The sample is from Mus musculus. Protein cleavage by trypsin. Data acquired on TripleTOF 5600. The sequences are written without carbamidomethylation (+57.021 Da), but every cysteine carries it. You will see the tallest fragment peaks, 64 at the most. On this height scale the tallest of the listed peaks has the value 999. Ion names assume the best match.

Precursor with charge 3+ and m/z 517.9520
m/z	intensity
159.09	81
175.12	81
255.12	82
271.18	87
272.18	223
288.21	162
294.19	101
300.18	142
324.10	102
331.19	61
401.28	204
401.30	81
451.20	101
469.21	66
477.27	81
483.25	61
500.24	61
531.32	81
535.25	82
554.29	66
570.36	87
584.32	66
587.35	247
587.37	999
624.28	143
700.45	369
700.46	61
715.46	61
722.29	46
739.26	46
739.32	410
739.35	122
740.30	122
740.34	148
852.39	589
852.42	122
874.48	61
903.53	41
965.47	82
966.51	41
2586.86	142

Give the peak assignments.
175.12 (y(1)+), 401.28 (y(3)+), 587.37 (y(4)+), 294.19 (y(4)++), 700.45 (y(5)+), 624.28 (b(5)+), 739.32 (b(6)+), 852.39 (b(7)+), 965.47 (b(8)+), 483.25 (b(8)++), 271.18 (y(2)-NH3+), 722.29 (b(6)-NH3+), 159.09 (W immonium)

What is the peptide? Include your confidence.
* KCYTADILWILR (confident, 99%)

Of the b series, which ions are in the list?
b5, b6, b7 and b8.

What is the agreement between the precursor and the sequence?
Taking 517.9499 as the calculated m/z, the error equals +4.0 ppm.

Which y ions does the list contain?
y1, y3, y4 and y5.

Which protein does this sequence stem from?
Gastrokine-1 (Gkn1, Q9CR36), residues 162 to 173.